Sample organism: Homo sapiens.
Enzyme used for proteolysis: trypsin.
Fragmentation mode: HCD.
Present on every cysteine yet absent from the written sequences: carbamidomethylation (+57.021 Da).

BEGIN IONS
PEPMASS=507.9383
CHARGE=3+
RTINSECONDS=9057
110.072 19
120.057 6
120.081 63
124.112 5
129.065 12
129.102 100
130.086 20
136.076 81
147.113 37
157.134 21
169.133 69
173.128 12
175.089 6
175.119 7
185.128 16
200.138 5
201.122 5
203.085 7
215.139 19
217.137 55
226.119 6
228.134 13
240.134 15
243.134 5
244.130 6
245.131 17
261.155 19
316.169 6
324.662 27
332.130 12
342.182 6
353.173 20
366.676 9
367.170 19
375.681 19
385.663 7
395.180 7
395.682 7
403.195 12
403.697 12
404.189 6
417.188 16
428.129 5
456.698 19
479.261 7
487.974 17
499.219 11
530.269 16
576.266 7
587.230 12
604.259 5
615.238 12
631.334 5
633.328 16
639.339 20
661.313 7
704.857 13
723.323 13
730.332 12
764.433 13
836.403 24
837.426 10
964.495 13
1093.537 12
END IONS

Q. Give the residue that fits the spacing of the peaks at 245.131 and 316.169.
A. A residue mass of 71.037, that of alanine (A), matches the observed gap of 71.038.

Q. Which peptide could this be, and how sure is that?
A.
1. IMALEKLEDAFNK 99%

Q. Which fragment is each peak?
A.
imm F 120.08
y(1)-H2O 129.10
y(1)-NH3 130.09
y(1) 147.11
a(2) 217.14
y(4)²⁺ 240.13
y(2)-NH3 244.13
b(2) 245.13
y(2) 261.16
b(3) 316.17
y(4) 479.26
b(11)²⁺ 631.33
y(11)²⁺ 639.34
y(12)²⁺ 704.86
y(6) 723.32
y(7) 836.40
y(8) 964.50
y(9) 1093.54

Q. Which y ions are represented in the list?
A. y1, y2, y4, y6, y7, y8, y9, y11 and y12.

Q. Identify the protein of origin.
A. Filamin A-interacting protein 1-like (FILIP1L, Q4L180), residues 424 to 436.

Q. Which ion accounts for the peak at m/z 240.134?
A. m/z 240.134 corresponds to y(4)²⁺, i.e. the last 4 residues (AFNK), charge 2+.

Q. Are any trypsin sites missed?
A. No cut occurred after K6, so the count is 1.